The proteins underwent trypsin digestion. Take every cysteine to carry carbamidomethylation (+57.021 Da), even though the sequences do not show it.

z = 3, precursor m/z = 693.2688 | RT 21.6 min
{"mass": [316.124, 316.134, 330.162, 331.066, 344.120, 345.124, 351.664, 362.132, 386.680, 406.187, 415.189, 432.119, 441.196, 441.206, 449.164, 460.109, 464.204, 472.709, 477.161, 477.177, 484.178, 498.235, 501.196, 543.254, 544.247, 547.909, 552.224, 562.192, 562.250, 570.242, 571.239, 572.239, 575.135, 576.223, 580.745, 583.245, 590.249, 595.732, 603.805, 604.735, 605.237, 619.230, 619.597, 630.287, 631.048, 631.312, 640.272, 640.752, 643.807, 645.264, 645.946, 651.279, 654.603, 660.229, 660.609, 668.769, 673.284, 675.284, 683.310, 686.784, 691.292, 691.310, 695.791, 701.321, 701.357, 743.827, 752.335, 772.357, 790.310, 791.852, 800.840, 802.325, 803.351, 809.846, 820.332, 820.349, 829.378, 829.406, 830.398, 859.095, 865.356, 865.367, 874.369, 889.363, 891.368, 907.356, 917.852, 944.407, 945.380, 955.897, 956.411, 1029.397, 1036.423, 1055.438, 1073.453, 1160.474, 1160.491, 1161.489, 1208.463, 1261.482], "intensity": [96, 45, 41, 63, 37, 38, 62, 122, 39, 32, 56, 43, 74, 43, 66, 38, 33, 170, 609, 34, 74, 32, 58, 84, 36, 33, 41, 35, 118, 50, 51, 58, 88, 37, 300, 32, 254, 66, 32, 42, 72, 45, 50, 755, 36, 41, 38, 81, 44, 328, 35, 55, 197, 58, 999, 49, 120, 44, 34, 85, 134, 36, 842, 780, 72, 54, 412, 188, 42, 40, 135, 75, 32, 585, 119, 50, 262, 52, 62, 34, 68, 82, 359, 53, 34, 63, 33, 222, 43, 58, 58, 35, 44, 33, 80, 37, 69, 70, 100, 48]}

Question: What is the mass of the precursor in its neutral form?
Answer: First m/z − 1.00728, then × 3: 2076.785 Da.

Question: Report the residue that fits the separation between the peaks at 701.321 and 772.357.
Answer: Taking the difference yields 71.036, in agreement with alanine (A), residue mass 71.037.

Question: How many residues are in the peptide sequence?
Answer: Its length is 19 residues.

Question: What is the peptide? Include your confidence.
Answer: S[Phospho]YEDLTESEDGAASGDSHK [99%]

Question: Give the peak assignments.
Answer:
ion	m/z
b2	331.066
b3-H3PO4	362.132
y8^2	386.680
y9-H2O^2	406.187
y9^2	415.189
a3	432.119
b3	460.109
y10^2	472.709
b4-H3PO4	477.161
y5	543.254
y12-NH3^2	572.239
b4	575.135
y12^2	580.745
y17^3	583.245
b5-H3PO4	590.249
y6	630.287
y13^2	645.264
parent-H3PO4^3	660.609
y7-H2O	683.310
y14-H2O^2	686.784
b6-H3PO4	691.292
y14^2	695.791
y7	701.321
y15-NH3^2	743.827
y15^2	752.335
y8	772.357
y16-H2O^2	800.840
y16^2	809.846
b7-H3PO4	820.332
y9	829.378
y17-H2O^2	865.356
y17^2	874.369
b8-H3PO4	907.356
y10	944.407
y18^2	955.897
b9-H3PO4	1036.423
y11-H2O	1055.438
y11	1073.453
y12	1160.474
b11-H3PO4	1208.463